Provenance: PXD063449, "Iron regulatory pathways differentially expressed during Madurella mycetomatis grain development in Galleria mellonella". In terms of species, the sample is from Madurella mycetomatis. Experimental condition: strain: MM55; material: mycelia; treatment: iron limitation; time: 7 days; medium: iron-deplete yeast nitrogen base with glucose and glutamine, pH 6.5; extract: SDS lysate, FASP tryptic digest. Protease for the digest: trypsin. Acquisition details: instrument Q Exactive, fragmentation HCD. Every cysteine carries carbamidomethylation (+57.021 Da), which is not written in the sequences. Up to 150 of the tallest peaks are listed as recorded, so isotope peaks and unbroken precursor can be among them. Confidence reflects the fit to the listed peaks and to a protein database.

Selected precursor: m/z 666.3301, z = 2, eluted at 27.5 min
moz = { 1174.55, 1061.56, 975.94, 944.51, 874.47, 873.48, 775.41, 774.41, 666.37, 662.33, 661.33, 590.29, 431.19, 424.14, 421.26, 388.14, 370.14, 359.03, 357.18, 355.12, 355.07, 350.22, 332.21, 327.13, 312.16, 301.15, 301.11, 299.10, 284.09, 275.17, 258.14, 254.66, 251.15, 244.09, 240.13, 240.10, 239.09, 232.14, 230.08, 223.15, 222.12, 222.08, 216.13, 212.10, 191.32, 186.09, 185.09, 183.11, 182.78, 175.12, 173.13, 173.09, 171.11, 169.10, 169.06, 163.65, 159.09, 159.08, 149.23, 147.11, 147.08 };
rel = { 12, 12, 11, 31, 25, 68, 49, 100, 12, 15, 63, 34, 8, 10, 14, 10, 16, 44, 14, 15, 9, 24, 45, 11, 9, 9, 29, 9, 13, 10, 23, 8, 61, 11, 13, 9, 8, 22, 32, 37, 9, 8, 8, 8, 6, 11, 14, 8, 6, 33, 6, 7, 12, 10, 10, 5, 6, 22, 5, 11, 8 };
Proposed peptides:
* SANDAVLASAAEGR: 99%
Formula: C53H90N18O22 | Calculated mass: 1330.6477 Da | Explained intensity: 43% | Bond coverage: 8 of 13 | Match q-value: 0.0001 | Source protein: Single-stranded TG1-3 DNA-binding protein (MMYC01_200135, A0A150ASG8) | Protein positions: 37-50 | Taxon: Madurella mycetomatis | Precursor neutral mass: 1330.646 Da | Residues the ladder does not order: S1-A2, N3-D4, S9-E12
Matched peaks: {"175.12": "y1 +R", "232.14": "y2 +G", "590.29": "y6", "661.33": "y7 +A", "774.41": "y8 +L", "873.48": "y9 +V", "944.51": "y10 +A", "159.08": "b2 +SA", "388.14": "b4 +ND", "370.14": "b4-H2O", "301.11": "int. AND", "301.15": "int. ASAA", "662.33": "y7 isotope", "775.41": "y8 isotope"}